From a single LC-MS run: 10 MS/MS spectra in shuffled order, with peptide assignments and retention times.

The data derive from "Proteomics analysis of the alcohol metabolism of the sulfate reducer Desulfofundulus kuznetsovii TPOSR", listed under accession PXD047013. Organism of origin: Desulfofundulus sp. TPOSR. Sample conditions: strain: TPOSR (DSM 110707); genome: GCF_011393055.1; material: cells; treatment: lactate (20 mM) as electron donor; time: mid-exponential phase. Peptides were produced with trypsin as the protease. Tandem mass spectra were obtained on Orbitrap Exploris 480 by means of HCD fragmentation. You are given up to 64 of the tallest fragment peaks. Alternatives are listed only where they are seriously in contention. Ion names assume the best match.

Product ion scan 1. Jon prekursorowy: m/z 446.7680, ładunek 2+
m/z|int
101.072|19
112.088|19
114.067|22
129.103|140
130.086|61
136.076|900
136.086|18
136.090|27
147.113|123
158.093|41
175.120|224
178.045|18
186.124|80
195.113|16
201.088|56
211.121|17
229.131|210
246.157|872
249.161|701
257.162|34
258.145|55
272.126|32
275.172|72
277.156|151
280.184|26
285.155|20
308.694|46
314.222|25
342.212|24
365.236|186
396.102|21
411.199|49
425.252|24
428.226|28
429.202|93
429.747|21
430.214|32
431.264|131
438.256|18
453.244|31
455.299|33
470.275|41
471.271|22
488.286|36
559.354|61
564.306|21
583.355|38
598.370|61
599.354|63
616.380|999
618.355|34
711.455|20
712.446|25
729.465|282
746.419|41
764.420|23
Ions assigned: 147.11 [y1+ +K] | 275.17 [y2+ +Q] | 431.26 [y4+ +GV] | 559.35 [y5+ +K] | 280.18 [y5++] | 616.38 [y6+ +G] | 308.69 [y6++] | 729.47 [y7+ +L] | 365.24 [y7++] | 277.16 [b2+ +YL] | 746.42 [b7+] | 129.10 [y1-H2O+] | 130.09 [y1-NH3+] | 257.16 [y2-H2O+] | 258.15 [y2-NH3+] | 599.35 [y6-NH3+] | 249.16 [a2+] | 438.26 [parent-NH3++] | 186.12 [int GK] | 285.16 [int GVQ] | 342.21 [int GKGV] | 101.07 [imm. Q] | 136.08 [imm. Y]
Rank 1: YLGKGVQK
Est. probability: 0.99
Recorded at 8.1 min

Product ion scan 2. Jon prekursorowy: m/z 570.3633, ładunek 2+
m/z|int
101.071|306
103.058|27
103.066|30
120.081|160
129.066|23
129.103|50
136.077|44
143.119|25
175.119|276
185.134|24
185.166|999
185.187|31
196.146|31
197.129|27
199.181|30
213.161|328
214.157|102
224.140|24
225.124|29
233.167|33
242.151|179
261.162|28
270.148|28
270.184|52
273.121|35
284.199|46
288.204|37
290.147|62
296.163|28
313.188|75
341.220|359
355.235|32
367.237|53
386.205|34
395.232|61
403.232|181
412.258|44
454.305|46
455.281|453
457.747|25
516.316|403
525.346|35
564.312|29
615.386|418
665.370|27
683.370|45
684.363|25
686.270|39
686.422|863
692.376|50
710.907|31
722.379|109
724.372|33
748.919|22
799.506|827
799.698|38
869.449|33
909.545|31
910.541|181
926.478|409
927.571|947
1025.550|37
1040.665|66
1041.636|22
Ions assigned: 175.12 [y1+ +R] | 290.15 [y2+ +D] | 403.23 [y3+ +I] | 516.32 [y4+ +L] | 615.39 [y5+ +V] | 686.42 [y6+ +A] | 799.51 [y7+ +L] | 927.57 [y8+ +Q] | 213.16 [b2+ +VI] | 341.22 [b3+ +Q] | 454.31 [b4+ +L] | 525.35 [b5+ +A] | 273.12 [y2-NH3+] | 386.21 [y3-NH3+] | 910.54 [y8-NH3+] | 455.28 [y8-H2O++] | 185.17 [a2+] | 214.16 [int IQ-CO] | 242.15 [int IQ] | 284.20 [int LAV] | 313.19 [int QLA] | 355.24 [int IQL] | 412.26 [int QLAV] | 101.07 [imm. Q]
Rank 1: VIQLAVLIDR
Est. probability: 0.99
Recorded at 36.8 min

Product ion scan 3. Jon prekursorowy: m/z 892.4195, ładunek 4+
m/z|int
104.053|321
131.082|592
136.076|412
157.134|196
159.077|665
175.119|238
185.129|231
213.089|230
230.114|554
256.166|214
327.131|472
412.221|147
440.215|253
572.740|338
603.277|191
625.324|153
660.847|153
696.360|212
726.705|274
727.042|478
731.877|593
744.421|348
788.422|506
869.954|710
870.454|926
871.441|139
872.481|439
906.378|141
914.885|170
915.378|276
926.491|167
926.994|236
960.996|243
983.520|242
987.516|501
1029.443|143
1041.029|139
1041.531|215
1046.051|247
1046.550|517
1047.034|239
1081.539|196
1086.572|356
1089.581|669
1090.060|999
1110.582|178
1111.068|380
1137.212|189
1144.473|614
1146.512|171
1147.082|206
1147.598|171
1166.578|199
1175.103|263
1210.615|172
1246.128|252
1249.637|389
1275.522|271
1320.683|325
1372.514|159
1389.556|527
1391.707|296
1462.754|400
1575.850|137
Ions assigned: 175.12 [y1+ +R] | 744.42 [y6+] | 872.48 [y7+ +Q] | 987.52 [y8+ +D] | 1086.57 [y9+ +V] | 1249.64 [y10+ +Y] | 625.32 [y10++] | 1320.68 [y11+ +A] | 660.85 [y11++] | 1391.71 [y12+ +A] | 696.36 [y12++] | 1462.75 [y13+ +A] | 731.88 [y13++] | 1575.85 [y14+ +I] | 788.42 [y14++] | 869.95 [y15++ +Y] | 926.49 [y16++ +L] | 983.52 [y17++ +N] | 1041.03 [y18++ +D] | 726.71 [y19+++ +P] | 159.08 [b2+ +SA] | 230.11 [b3+ +A] | 1029.44 [b10+] | 1144.47 [b11+ +D] | 572.74 [b11++] | 1275.52 [b12+ +M] | 1389.56 [b13+ +N] | 914.89 [b17++] | 1372.51 [b13-NH3+] | 906.38 [b17-NH3++] | 131.08 [a2+] | 157.13 [int IA-CO] | 185.13 [int IA] | 213.09 [int PD] | 256.17 [int IAA] | 327.13 [int NPD] | 440.22 [int PDNL] | 603.28 [int PDNLY] | 104.05 [imm. M] | 136.08 [imm. Y] | 727.04 [y19+++ isotope] | 870.45 [y15++ isotope] | 926.99 [y16++ isotope] | 1041.53 [y18++ isotope]
Rank 1: SAAANAEHNYDMNPDNLYIAAAYVDQGPTWKR
Est. probability: 0.99
Recorded at 35.5 min

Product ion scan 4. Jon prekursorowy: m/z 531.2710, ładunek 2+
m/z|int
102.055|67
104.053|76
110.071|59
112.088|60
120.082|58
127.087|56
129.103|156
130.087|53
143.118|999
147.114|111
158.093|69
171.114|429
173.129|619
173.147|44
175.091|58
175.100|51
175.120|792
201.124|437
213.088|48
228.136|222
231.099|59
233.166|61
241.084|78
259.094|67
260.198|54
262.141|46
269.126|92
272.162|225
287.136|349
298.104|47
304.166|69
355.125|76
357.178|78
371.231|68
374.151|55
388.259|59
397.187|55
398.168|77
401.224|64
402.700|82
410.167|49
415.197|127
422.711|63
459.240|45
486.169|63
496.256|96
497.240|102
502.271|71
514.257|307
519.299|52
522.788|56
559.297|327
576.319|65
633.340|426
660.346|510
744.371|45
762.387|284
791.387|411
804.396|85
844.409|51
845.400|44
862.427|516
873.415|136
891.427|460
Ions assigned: 147.11 [y1+ +K] | 260.20 [y2+ +I] | 388.26 [y3+ +Q] | 519.30 [y4+ +M] | 576.32 [y5+ +G] | 633.34 [y6+ +G] | 762.39 [y7+ +E] | 891.43 [y8+ +E] | 171.11 [b2+ +AV] | 129.10 [y1-H2O+] | 130.09 [y1-NH3+] | 371.23 [y3-NH3+] | 502.27 [y4-NH3+] | 559.30 [y5-NH3+] | 744.37 [y7-H2O+] | 873.42 [y8-H2O+] | 143.12 [a2+] | 272.16 [a3+] | 374.15 [int GGMQ] | 102.06 [imm. E] | 104.05 [imm. M]
Rank 1: AVEEGGMQIK
Est. probability: 0.99
Recorded at 15.0 min

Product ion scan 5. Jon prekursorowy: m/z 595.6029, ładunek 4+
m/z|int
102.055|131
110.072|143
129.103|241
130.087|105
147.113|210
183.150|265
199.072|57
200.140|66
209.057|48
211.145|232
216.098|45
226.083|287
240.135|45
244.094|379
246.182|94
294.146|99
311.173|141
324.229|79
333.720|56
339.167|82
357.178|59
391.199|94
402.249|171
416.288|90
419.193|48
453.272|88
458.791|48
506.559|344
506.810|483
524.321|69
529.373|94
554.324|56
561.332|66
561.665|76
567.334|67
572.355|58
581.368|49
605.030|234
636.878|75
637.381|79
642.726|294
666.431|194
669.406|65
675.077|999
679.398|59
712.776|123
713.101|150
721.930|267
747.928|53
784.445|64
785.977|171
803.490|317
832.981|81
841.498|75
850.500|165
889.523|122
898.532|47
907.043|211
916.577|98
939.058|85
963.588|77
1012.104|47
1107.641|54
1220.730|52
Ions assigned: 147.11 [y1+ +K] | 246.18 [y2+ +V] | 416.29 [y4+ +GI] | 529.37 [y5+ +I] | 666.43 [y6+ +H] | 333.72 [y6++] | 803.49 [y7+ +H] | 402.25 [y7++] | 916.58 [y8+ +I] | 458.79 [y8++] | 572.36 [y10++ +NL] | 636.88 [y11++ +E] | 721.93 [y13++ +GI] | 785.98 [y14++ +K] | 524.32 [y14+++] | 850.50 [y15++ +E] | 567.33 [y15+++] | 907.04 [y16++ +L] | 605.03 [y16+++] | 963.59 [y17++ +L] | 642.73 [y17+++] | 1012.10 [y18++ +P] | 675.08 [y18+++] | 506.56 [y18++++] | 712.78 [y19+++ +L] | 244.09 [b2+ +EN] | 357.18 [b3+ +L] | 1107.64 [b10+] | 554.32 [b10++] | 129.10 [y1-H2O+] | 130.09 [y1-NH3+] | 841.50 [y15-H2O++] | 898.53 [y16-NH3++] | 226.08 [b2-H2O+] | 339.17 [b3-H2O+] | 102.06 [a1+] | 216.10 [a2+] | 183.15 [int LP-CO] | 211.15 [int LP] | 324.23 [int LPL] | 453.27 [int PLLE] | 581.37 [int PLLEK] | 110.07 [imm. H] | 506.81 [y18++++ isotope] | 637.38 [y11++ isotope]
Rank 1: ENLPLLEKGIENLIHHIGIVK
Est. probability: 0.99
Recorded at 49.8 min

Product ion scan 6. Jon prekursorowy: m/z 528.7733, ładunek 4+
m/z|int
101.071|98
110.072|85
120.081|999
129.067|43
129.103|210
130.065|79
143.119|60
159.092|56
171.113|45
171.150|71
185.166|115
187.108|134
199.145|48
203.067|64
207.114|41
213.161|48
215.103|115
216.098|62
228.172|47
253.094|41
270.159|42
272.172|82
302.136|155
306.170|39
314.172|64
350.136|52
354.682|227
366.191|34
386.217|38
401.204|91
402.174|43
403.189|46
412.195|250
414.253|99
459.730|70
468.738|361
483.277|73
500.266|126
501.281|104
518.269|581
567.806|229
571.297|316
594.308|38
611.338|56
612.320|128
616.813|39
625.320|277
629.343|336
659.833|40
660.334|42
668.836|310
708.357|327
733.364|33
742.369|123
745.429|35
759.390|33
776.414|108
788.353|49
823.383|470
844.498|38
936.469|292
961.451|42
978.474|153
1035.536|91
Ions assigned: 272.17 [y2+ +PR] | 386.22 [y3+ +N] | 571.30 [y5+ +AN] | 708.36 [y6+ +H] | 354.68 [y6++] | 823.38 [y7+ +D] | 412.20 [y7++] | 936.47 [y8+ +I] | 468.74 [y8++] | 1035.54 [y9+ +V] | 518.27 [y9++] | 567.81 [y10++ +V] | 625.32 [y11++ +D] | 668.84 [y12++ +S] | 742.37 [y13++ +F] | 228.17 [b2+ +KV] | 414.25 [b3+ +W] | 501.28 [b4+ +S] | 629.34 [b5+ +Q] | 776.41 [b6+ +F] | 978.47 [b8+ +SD] | 403.19 [y7-H2O++] | 459.73 [y8-H2O++] | 616.81 [y11-NH3++] | 659.83 [y12-H2O++] | 733.36 [y13-H2O++] | 483.28 [b4-H2O+] | 611.34 [b5-H2O+] | 612.32 [b5-NH3+] | 306.17 [b5-H2O++] | 759.39 [b6-NH3+] | 961.45 [b8-NH3+] | 171.15 [int VV-CO] | 185.17 [int VI-CO] | 187.11 [int DV-CO] | 199.15 [int VV] | 203.07 [int SD] | 213.16 [int VI] | 215.10 [int DV] | 216.10 [int SQ] | 253.09 [int DH] | 302.14 [int SDV] | 314.17 [int DVV] | 350.14 [int FSD] | 401.20 [int SDVV] | 101.07 [imm. Q] | 110.07 [imm. H] | 120.08 [imm. F] | 159.09 [imm. W] | 660.33 [y12-H2O++ isotope]
Rank 1: KVWSQFSDVVIDHANNPR
Est. probability: 0.99
Recorded at 26.6 min

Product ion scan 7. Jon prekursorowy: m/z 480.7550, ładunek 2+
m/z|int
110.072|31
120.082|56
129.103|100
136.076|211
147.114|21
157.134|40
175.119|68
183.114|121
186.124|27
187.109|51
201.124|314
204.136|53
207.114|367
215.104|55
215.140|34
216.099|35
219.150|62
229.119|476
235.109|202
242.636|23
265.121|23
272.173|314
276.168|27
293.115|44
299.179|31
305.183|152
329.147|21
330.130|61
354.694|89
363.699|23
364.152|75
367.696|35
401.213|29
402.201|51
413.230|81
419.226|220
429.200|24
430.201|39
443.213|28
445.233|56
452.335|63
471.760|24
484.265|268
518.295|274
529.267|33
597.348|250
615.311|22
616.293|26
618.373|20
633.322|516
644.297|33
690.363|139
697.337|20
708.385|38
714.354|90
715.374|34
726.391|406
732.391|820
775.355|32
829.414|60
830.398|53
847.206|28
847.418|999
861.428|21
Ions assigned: 147.11 [y1+ +K] | 204.14 [y2+ +G] | 305.18 [y3+ +T] | 419.23 [y4+ +N] | 518.30 [y5+ +V] | 633.32 [y6+ +D] | 732.39 [y7+ +V] | 847.42 [y8+ +D] | 229.12 [b2+ +ID] | 443.21 [b4+ +VD] | 129.10 [y1-H2O+] | 186.12 [y2-H2O+] | 187.11 [y2-NH3+] | 401.21 [y4-H2O+] | 402.20 [y4-NH3+] | 615.31 [y6-H2O+] | 616.29 [y6-NH3+] | 829.41 [y8-H2O+] | 830.40 [y8-NH3+] | 201.12 [a2+] | 215.10 [int DV] | 216.10 [int NT] | 329.15 [int DVN] | 330.13 [int DVD] | 429.20 [int DVDV]
Rank 1: IDVDVNTGK
Est. probability: 0.99
Recorded at 14.9 min

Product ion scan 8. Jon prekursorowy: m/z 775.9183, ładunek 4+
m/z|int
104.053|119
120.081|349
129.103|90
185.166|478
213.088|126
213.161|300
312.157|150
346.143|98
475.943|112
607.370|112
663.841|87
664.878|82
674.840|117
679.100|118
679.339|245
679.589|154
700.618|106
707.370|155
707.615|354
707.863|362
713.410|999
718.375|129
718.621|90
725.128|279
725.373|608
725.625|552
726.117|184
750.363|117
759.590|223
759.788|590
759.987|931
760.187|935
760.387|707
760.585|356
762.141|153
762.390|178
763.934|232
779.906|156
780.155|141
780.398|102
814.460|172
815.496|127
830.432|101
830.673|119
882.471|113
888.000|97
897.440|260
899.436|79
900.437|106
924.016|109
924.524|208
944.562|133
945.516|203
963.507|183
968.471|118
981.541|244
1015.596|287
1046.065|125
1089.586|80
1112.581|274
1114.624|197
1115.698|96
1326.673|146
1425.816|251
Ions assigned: 944.56 [y8+] | 1015.60 [y9+ +A] | 607.37 [y11++ +VV] | 664.88 [y12++ +D] | 1425.82 [y13+ +P] | 713.41 [y13++] | 475.94 [y13+++] | 763.93 [y14++ +T] | 814.46 [y15++ +T] | 888.00 [y16++ +F] | 945.52 [y17++ +D] | 707.37 [y19+++ +MV] | 963.51 [y26+++] | 213.16 [b2+ +VL] | 882.47 [b8+] | 981.54 [b9+ +V] | 1112.58 [b10+ +M] | 1326.67 [b12+ +VD] | 663.84 [b12++] | 185.17 [a2+] | 312.16 [int PDV] | 346.14 [int DVM] | 104.05 [imm. M] | 120.08 [imm. F]
Rank 1: VLAETRPDVMVDFTTPDVVAENIKTALR
Est. probability: 0.99
Recorded at 42.5 min

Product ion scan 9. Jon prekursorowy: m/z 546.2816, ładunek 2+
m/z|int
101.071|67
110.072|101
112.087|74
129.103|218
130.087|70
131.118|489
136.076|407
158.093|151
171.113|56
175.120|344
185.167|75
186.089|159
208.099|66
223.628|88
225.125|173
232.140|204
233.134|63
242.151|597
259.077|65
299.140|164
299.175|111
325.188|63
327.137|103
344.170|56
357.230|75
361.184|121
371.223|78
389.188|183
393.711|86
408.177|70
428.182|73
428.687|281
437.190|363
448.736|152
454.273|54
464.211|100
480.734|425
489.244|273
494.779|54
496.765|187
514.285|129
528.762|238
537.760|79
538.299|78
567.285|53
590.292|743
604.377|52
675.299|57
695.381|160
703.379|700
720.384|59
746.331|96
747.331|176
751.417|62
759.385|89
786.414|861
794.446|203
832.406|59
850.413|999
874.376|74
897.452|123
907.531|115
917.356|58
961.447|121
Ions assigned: 175.12 [y1+ +R] | 232.14 [y2+ +G] | 361.18 [y3+ +E] | 489.24 [y4+ +Q] | 590.29 [y5+ +T] | 703.38 [y6+ +I] | 850.41 [y7+ +M[Oxidation]] | 242.15 [b2+ +LQ] | 389.19 [b3+ +M[Oxidation]] | 158.09 [y1-NH3+] | 786.41 [y7-CH4SO+] | 832.41 [y7-H2O+] | 961.45 [y8-NH3+] | 480.73 [y8-H2O++] | 225.13 [b2-NH3+] | 325.19 [b3-CH4SO+] | 514.29 [parent-CH4SO++] | 101.07 [imm. Q] | 112.09 [imm. R-NH3]
Rank 1: LQM[Oxidation]ITQEGR
Est. probability: 0.99
Recorded at 11.8 min

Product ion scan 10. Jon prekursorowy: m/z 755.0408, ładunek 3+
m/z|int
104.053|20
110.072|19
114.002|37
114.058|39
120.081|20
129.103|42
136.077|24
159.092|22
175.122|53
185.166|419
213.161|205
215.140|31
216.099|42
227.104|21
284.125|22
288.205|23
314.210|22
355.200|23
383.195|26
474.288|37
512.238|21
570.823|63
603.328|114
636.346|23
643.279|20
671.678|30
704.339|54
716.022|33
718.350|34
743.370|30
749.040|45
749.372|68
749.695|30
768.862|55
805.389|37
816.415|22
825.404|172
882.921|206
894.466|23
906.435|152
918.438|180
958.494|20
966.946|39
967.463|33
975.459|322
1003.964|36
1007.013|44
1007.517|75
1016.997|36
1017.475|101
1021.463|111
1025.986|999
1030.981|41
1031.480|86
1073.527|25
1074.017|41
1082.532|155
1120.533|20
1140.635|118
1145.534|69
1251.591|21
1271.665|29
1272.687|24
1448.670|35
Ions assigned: 175.12 [y1+ +R] | 288.21 [y2+ +I] | 474.29 [y3+ +W] | 603.33 [y4+ +E] | 718.35 [y5+ +D] | 805.39 [y6+ +S] | 906.44 [y7+ +T] | 1021.46 [y8+ +D] | 1120.53 [y9+ +V] | 704.34 [y11++ +RM] | 768.86 [y12++ +E] | 825.40 [y13++ +L] | 882.92 [y14++ +D] | 918.44 [y15++ +A] | 975.46 [y16++ +N] | 1025.99 [y17++ +T] | 1082.53 [y18++ +L] | 213.16 [b2+ +VL] | 314.21 [b3+ +T] | 966.95 [y16-NH3++] | 1017.48 [y17-NH3++] | 1073.53 [y18-H2O++] | 1074.02 [y18-NH3++] | 185.17 [a2+] | 749.04 [parent-H2O+++] | 749.37 [parent-NH3+++] | 215.14 [int LT] | 216.10 [int TN] | 104.05 [imm. M] | 159.09 [imm. W]
Rank 1: VLTNADLERMVDTSDEWIR
Est. probability: 0.99
Recorded at 41.3 min